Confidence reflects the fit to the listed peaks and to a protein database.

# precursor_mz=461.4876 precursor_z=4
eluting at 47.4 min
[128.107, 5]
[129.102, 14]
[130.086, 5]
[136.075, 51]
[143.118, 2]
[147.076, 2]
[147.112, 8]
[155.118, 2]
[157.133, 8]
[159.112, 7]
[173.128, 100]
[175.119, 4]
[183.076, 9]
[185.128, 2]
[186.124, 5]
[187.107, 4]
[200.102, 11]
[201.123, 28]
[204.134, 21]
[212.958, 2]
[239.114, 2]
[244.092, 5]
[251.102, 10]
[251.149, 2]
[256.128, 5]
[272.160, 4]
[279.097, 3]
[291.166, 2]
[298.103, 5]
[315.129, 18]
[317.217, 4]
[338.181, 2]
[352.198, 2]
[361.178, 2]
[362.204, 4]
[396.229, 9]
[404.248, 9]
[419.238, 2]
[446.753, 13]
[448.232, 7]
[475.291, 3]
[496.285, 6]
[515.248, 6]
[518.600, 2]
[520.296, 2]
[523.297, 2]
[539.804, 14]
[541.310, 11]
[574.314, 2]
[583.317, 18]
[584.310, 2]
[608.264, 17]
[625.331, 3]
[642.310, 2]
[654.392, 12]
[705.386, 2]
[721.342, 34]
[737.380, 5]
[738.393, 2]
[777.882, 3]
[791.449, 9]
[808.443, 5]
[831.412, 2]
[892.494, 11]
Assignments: 147.112 -> y1, 204.134 -> y2, 317.217 -> y3, 159.112 -> y3++, 404.248 -> y4, 541.310 -> y5, 654.392 -> y6, 791.449 -> y7, 396.229 -> y7++, 892.494 -> y8, 446.753 -> y8++, 496.285 -> y9++, 539.804 -> y10++, 583.317 -> y11++, 201.123 -> b2, 272.160 -> b3, 515.248 -> b5, 129.102 -> y1-H2O, 130.086 -> y1-NH3, 186.124 -> y2-H2O, 187.107 -> y2-NH3, 523.297 -> y5-H2O, 574.314 -> y11-H2O++, 777.882 -> y14-NH3++, 173.128 -> a2, 200.102 -> AQ internal, 239.114 -> TH internal, 244.092 -> QN(deam) internal, 251.102 -> YS internal, 251.149 -> HL internal, 279.097 -> N(deam)Y internal, 315.129 -> AQN(deam) internal, 338.181 -> VTH internal, 352.198 -> THL internal, 136.075 -> immonium Y
Matches:
  TVAQN(deam)YSSVTHLHSIGK, more likely than not, 70%
  TVAQ(deam)NYSSVTHLHSIGK, less likely, 30%
Same sequence; the site is what is uncertain.
Source protein: Carboxypeptidase M (CPM, P14384)
Location: 34-50
Protein's organism: Homo sapiens

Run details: The biological material was derived from Homo sapiens. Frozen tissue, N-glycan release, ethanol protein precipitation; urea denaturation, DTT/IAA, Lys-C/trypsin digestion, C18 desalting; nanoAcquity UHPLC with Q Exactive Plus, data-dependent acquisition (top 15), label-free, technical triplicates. Sample conditions: material: lung tissue; clinical group: adjacent non-malignant lung tissue; method: nanoLC-MS/MS, Q Exactive Plus, data-dependent, label-free. Proteolysis was carried out with trypsin. Tandem mass spectra were obtained by HCD.